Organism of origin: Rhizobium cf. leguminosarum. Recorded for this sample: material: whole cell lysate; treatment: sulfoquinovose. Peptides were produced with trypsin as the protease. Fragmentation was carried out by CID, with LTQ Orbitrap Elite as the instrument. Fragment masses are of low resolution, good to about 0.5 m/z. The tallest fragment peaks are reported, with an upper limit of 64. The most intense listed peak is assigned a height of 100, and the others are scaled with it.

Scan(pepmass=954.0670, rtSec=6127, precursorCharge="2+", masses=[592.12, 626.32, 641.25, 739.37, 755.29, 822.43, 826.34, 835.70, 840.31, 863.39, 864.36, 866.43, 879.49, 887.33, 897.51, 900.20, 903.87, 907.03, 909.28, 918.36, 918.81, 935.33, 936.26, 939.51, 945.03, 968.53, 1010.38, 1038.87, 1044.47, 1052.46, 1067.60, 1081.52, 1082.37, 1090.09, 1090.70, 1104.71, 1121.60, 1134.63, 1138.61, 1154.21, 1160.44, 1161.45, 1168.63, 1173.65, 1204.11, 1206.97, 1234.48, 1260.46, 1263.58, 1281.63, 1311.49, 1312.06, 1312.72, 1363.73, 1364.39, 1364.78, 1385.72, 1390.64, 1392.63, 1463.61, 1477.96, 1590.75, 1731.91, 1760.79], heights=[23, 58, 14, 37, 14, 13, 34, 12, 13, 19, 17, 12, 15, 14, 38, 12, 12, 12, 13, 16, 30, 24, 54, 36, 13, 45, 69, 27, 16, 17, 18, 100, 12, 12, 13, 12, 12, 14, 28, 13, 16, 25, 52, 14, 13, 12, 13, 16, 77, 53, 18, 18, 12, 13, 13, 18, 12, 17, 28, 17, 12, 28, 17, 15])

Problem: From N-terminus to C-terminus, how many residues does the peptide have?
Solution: Number of residues: 21.

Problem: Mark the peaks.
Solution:
626.32,y6
641.25,b8
739.37,y7
822.43,b10-H2O
826.34,y8
840.31,b10
879.49,y9-H2O
897.51,y9
939.51,b11
945.03,precursor-H2O++
968.53,y10
1010.38,b12
1067.60,y11
1081.52,b13
1082.37,b13 isotope
1121.60,y12-NH3
1138.61,y12
1168.63,b14
1263.58,b15-H2O
1281.63,b15
1590.75,b18

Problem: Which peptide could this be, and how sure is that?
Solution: GAAVAIASQAVAASIPVLAVK
Confidence: very high, 99%

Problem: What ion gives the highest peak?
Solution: The peak at m/z 1081.52 is b13: the first 13 residues (GAAVAIASQAVAA), charge 1+.

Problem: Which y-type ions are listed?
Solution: y6, y7, y8, y9, y10, y11 and y12.

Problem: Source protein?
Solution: UDP-N-acetylmuramoyl-L-alanyl-D-glutamate--2,6-diaminopimelate ligase (murE, A0A7Y2R5U1, Rhizobium laguerreae), residues 84 to 104 (shared; other genes: 1).